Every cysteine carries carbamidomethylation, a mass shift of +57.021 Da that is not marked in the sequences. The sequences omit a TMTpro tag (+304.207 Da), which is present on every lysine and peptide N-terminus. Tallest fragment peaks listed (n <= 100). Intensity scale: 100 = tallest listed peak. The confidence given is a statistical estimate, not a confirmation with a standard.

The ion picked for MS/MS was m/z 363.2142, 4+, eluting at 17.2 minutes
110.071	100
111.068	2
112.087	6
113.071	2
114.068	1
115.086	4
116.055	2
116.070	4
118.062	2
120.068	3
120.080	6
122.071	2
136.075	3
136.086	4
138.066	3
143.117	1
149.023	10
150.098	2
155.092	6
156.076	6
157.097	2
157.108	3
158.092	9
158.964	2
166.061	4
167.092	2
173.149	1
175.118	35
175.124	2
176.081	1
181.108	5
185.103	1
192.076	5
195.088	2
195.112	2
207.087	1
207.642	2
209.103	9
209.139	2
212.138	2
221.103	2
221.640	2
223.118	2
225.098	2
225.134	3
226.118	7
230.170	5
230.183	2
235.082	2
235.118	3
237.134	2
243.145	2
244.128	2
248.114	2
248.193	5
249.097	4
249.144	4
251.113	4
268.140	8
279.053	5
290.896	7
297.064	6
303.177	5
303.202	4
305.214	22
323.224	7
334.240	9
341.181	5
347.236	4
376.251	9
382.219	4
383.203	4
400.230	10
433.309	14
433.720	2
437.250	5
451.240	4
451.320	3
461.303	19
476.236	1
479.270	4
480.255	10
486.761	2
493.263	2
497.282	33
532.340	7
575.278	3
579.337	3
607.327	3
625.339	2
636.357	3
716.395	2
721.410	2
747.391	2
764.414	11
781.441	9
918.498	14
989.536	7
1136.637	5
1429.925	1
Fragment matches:
175.118 → y1
303.177 → y2
400.230 → y3
497.282 → y4
249.144 → y4^2+
781.441 → y6
918.498 → y7
989.536 → y8
461.303 → b2
532.340 → b3
157.108 → y1-H2O
158.092 → y1-NH3
382.219 → y3-H2O
383.203 → y3-NH3
479.270 → y4-H2O
480.255 → y4-NH3
636.357 → y5-NH3
764.414 → y6-NH3
451.240 → y7-NH3^2+
486.761 → y8-NH3^2+
334.240 → a1
433.309 → a2
181.108 → internal-AH-CO
195.112 → internal-PP
209.103 → internal-AH
226.118 → internal-PQ
493.263 → internal-AHQR
110.071 → imm(H)
112.087 → imm(R-NH3)
305.214 → intact tag
Leading candidate: GVAHQRPPQR
Conf.: 0.99
Calculated monoisotopic mass: 1448.8285 Da
Precursor error: -0.6 ppm
Explained intensity: 63%
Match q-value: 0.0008
Protein match: MKIAA0225 protein (Nup205, Q6ZQG1)
Position in protein: 540-549
Stretches of unproven order: G1-V2, Q5-R6

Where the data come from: Biological source: Mus musculus. Sample details: material: chondrocytes; extract: total protein (unenriched); fraction: 10. Cleaved with trypsin. Recorded on Orbitrap Fusion Lumos.